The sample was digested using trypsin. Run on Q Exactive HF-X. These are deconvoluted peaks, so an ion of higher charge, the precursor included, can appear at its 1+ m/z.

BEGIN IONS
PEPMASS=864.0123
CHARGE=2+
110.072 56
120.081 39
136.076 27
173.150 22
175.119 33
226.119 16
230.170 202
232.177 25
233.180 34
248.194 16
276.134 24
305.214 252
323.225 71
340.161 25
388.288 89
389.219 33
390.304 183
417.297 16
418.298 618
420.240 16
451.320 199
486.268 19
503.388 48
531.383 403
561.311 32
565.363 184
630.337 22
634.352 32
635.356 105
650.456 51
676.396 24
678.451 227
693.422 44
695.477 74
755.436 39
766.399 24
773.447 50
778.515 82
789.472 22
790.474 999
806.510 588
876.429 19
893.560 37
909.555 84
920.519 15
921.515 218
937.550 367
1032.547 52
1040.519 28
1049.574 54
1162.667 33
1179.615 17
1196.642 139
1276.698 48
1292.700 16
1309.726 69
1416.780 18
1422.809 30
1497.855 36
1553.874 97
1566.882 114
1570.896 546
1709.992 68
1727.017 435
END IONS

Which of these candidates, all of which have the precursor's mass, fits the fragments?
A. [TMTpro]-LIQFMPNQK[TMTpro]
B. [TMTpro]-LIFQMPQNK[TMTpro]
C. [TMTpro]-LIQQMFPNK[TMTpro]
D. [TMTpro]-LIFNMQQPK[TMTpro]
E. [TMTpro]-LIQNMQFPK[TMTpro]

The answer is B. Matched b and y ions stand at 11 for A, 15 for B, 8 for C, 8 for D and 6 for E.

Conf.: 0.99
Interpreted peaks: 451.320 is y1; 565.363 is y2; 693.422 is y3; 790.474 is y4; 921.515 is y5; 1049.574 is y6; 1196.642 is y7; 1309.726 is y8; 418.298 is b1; 531.383 is b2; 678.451 is b3; 806.510 is b4; 937.550 is b5; 1162.667 is b7; 1276.698 is b8; 676.396 is y3-NH3; 773.447 is y4-NH3; 1032.547 is y6-NH3; 1179.615 is y7-NH3; 1292.700 is y8-NH3; 920.519 is b5-NH3; 390.304 is a1; 503.388 is a2; 650.456 is a3; 778.515 is a4; 909.555 is a5; 1727.017 is prec; 226.119 is internal-PQ; 276.134 is internal-FQ; 340.161 is internal-PQN; 389.219 is internal-IFQ; 120.081 is imm F; 305.214 is whole tag